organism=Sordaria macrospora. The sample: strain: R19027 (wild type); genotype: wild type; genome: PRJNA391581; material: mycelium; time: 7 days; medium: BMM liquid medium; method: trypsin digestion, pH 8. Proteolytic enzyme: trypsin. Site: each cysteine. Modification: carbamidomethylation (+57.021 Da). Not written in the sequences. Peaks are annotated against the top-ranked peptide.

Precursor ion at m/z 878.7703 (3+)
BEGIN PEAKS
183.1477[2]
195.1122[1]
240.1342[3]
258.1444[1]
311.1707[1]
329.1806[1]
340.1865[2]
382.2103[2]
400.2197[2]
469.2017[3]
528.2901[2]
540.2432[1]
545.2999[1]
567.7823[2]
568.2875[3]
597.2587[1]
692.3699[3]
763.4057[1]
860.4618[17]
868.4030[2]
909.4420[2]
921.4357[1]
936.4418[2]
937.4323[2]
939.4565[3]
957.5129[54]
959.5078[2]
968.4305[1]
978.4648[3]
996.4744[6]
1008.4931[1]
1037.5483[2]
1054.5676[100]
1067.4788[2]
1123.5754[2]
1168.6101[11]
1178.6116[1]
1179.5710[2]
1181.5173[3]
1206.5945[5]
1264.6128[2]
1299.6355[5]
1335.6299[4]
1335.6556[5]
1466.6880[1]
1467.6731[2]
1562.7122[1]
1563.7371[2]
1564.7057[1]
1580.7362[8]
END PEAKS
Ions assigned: {"545.30": "y4", "692.37": "y5", "763.41": "y6", "382.21": "y6++", "860.46": "y7", "957.51": "y8", "1054.57": "y9", "1168.61": "y10", "1299.64": "y11", "258.14": "b2", "329.18": "b3", "400.22": "b4", "868.40": "b10", "939.46": "b11", "996.47": "b12", "1206.59": "b14", "1335.66": "b15", "1466.69": "b16", "1580.74": "b17", "936.44": "b20++", "1037.55": "y9-NH3", "240.13": "b2-H2O", "311.17": "b3-H2O", "921.44": "b11-H2O", "978.46": "b12-H2O", "1562.71": "b17-H2O", "1178.61": "a14", "195.11": "int PP", "340.19": "int PLE", "469.20": "int PAAGGD"}
Candidate: EKAAPAAGGDAGPLEMNPPPAFIQER
ID confidence: 99%
PTMs: none | Chemical formula: C115H180N32O37S | Error: -0.7 ppm | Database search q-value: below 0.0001 | Protein's organism: Sordaria macrospora | Observed mass: 2633.289 Da